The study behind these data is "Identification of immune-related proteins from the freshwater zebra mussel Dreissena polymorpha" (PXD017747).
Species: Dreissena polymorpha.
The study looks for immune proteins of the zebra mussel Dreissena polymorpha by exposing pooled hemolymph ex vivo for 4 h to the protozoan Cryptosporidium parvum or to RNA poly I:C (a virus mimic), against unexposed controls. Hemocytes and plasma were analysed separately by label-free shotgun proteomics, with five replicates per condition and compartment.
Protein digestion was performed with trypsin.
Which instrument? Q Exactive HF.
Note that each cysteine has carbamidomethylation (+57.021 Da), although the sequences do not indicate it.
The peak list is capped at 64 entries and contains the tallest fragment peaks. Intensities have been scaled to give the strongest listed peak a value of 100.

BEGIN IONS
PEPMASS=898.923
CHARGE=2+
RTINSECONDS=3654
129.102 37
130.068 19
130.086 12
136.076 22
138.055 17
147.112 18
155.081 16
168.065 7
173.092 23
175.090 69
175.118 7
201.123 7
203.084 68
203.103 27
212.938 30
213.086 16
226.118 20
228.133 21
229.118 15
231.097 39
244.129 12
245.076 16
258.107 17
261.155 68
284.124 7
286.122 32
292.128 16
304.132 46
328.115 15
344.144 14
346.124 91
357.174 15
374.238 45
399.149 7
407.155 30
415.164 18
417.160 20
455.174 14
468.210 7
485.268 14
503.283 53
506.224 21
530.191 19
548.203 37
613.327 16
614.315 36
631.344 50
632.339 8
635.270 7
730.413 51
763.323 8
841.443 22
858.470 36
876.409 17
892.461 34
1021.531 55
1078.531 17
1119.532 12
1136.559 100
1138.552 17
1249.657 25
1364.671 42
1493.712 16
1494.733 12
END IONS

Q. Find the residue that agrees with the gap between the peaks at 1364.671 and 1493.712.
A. That is a gap of 129.041, so it matches glutamate (E) (residue mass 129.043).

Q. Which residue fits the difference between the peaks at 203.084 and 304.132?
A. Measured gap 101.048 versus residue mass 101.048: a match to threonine (T).

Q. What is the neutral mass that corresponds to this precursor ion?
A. Mass (neutral) 1795.831 Da, computed as (m/z − 1.00728) × 2.

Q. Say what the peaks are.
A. 129.102 (y1-H2O), 130.086 (y1-NH3), 136.076 (imm. Y), 147.112 (y1), 155.081 (internal AT-H2O), 173.092 (internal AT), 175.090 (a2), 201.123 (internal DI-CO), 203.084 (b2), 203.103 (internal TE-CO), 213.086 (internal TE-H2O), 228.133 (internal QV), 229.118 (internal DI), 231.097 (internal TE), 244.129 (y2-NH3), 245.076 (internal ED), 258.107 (internal QE), 261.155 (y2), 286.122 (b3-H2O), 292.128 (internal YQ), 304.132 (b3), 328.115 (internal TED-H2O), 344.144 (internal DID), 346.124 (internal TED), 374.238 (y3), 407.155 (internal DYQ), 415.164 (b4-H2O), 417.160 (internal ATED), 485.268 (y4-H2O), 503.283 (y4), 506.224 (internal DYQV), 530.191 (b5-H2O), 548.203 (b5), 613.327 (y5-H2O), 614.315 (y5-NH3), 631.344 (y5), 730.413 (y6), 841.443 (y7-NH3), 858.470 (y7), 1021.531 (y8), 1119.532 (y9-NH3), 1136.559 (y9), 1249.657 (y10), 1364.671 (y11), 1493.712 (y12)

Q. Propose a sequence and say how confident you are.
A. MATEDIDYQVQELNK
ID confidence: 0.99
Competing matches: none in contention

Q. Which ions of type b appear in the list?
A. b2, b3 and b5.

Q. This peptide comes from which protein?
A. Uncharacterized protein (DPMN_083583, A0A9D3YCU6), residues 286 to 300.

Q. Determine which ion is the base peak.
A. That peak, m/z 1136.559, is y9: the last 9 residues (DYQVQELNK), charge 1+.